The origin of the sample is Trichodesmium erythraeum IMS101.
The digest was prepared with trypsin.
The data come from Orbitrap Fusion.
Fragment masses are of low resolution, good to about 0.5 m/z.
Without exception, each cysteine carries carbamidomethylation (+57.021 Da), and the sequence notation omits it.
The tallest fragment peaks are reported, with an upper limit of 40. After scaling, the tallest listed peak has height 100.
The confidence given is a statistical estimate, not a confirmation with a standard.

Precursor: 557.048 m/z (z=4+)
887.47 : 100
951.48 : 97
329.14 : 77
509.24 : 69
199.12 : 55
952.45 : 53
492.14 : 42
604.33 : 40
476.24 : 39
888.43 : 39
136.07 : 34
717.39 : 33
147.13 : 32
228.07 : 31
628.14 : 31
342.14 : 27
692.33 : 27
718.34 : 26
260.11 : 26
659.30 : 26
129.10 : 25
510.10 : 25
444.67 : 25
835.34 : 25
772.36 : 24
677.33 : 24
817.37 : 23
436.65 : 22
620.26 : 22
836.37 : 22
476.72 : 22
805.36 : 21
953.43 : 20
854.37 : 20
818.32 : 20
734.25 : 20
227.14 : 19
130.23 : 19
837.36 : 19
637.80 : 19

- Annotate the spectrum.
  147.13: y1 +K
260.11: y2 +I
604.33: y5 +TNE
717.39: y6 +I
854.37: y7 +H
951.48: y8 +P
476.24: y8++
329.14: b3 +RGD
492.14: b4 +Y
620.26: b5 +Q
734.25: b7 +GG
835.34: b8 +T
659.30: b6-H2O
817.37: b8-H2O
129.10: a1 or y1-H2O
677.33: b6 or b13-H2O++
136.07: Y immonium
952.45: y8 13C

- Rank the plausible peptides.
  RGDYQGGTVQVIPHITNEIK
Confidence in the match: 99%

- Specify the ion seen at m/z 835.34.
  That's b8 at m/z 835.34, in other words the first 8 residues (RGDYQGGT), charge 1+.

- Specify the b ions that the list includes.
  b3, b4, b5, b7 and b8.

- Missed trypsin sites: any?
  The enzyme failed to cut after R1, giving a count of 1.